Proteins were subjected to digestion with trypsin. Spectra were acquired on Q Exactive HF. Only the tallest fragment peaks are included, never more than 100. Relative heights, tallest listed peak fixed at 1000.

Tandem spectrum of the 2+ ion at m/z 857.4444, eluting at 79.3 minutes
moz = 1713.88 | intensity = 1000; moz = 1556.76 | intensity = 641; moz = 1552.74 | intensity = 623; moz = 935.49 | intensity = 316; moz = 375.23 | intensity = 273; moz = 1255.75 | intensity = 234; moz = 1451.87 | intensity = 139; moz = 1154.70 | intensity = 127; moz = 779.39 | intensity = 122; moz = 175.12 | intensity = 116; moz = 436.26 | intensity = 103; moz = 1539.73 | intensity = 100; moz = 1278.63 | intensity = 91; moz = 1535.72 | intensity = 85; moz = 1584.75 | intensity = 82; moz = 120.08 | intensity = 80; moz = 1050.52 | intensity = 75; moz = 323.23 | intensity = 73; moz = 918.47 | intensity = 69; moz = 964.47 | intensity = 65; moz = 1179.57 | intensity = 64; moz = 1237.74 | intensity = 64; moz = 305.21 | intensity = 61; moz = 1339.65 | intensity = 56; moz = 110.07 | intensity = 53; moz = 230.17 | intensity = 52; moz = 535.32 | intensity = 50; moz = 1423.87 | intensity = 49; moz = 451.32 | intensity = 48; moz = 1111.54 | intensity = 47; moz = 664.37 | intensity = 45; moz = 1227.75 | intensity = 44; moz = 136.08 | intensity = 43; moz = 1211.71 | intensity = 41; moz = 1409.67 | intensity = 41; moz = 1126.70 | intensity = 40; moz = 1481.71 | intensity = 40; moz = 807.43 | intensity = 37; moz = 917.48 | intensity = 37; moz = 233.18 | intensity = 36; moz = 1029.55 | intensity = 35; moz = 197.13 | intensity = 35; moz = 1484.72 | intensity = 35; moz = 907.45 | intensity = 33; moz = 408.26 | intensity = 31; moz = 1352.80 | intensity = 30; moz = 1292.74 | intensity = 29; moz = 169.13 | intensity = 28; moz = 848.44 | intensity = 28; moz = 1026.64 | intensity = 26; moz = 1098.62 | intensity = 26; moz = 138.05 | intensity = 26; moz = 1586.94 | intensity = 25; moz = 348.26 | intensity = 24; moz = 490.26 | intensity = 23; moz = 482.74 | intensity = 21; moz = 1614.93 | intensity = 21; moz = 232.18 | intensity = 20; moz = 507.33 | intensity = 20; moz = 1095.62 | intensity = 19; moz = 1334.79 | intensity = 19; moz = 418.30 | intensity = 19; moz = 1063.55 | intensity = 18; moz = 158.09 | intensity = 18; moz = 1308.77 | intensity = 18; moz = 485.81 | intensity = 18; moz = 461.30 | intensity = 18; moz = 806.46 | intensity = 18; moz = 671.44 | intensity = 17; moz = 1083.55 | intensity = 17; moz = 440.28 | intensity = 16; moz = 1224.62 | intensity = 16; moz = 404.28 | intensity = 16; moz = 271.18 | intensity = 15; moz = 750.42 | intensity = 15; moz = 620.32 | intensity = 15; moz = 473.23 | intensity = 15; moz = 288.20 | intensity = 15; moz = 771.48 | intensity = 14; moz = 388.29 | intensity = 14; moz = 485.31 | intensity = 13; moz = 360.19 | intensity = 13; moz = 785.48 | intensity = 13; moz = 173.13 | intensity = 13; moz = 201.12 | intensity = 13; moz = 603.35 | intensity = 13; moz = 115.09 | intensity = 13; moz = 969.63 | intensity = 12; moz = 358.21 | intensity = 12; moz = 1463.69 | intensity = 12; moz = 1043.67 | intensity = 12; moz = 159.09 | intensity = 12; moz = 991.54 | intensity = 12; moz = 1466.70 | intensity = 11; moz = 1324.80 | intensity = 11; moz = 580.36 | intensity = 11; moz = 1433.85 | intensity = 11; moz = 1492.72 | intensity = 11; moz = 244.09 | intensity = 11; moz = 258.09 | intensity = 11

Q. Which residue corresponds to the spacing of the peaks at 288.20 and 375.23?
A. A residue mass of 87.03, that of serine (S), matches the observed gap of 87.03.

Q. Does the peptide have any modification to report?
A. Yep: a TMTpro tag on the N-terminus.

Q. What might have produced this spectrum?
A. (tmtpro)-MVEDQGFLDSLR (0.99)

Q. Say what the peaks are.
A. 120.08 imm F; 158.09 y1-NH3; 175.12 y1; 271.18 y2-NH3; 288.20 y2; 305.21 cleaved tag; 358.21 y3-NH3; 375.23 y3; 408.26 a1; 436.26 b1; 473.23 y4-NH3; 490.26 y4; 507.33 a2; 535.32 b2; 603.35 y5; 664.37 b3; 750.42 y6; 779.39 b4; 807.43 y7; 848.44 prec-H2O 2+; 907.45 b5; 917.48 y8-H2O; 918.47 y8-NH3; 935.49 y8; 964.47 b6; 1050.52 y9; 1083.55 a7; 1111.54 b7; 1179.57 y10; 1224.62 b8; 1278.63 y11; 1339.65 b9; 1713.88 prec

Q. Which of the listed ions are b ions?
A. b1, b2, b3, b4, b5, b6, b7, b8 and b9.